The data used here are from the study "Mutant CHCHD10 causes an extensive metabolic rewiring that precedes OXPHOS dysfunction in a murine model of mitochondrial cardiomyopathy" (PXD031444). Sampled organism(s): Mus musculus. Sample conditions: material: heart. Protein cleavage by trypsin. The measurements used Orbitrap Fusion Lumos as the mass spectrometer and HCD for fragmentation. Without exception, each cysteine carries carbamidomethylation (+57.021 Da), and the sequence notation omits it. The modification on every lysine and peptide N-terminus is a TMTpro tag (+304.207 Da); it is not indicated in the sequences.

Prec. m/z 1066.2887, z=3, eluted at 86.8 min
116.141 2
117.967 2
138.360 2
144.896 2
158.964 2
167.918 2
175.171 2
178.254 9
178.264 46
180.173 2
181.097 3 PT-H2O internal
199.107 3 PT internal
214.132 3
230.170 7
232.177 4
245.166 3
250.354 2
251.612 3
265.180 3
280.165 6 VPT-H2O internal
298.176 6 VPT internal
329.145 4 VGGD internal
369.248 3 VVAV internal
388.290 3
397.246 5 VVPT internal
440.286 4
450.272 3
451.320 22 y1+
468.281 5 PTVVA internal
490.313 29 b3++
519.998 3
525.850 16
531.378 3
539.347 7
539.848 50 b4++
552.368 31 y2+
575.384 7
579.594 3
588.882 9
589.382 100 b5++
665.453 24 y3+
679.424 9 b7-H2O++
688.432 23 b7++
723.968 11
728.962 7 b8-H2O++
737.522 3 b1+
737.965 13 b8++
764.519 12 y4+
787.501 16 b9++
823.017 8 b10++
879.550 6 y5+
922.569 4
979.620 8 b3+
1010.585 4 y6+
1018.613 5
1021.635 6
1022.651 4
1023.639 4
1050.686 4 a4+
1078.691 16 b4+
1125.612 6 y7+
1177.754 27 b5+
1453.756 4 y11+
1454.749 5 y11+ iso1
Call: KQNVVPTVVAVGGDVDMDVLTK
ID confidence: 0.99
PTMs: only the fixed ones
Calculated monoisotopic mass: 3195.8359 Da
Precursor mass error: +2.6 ppm
Cleavages seen: 16 of 21
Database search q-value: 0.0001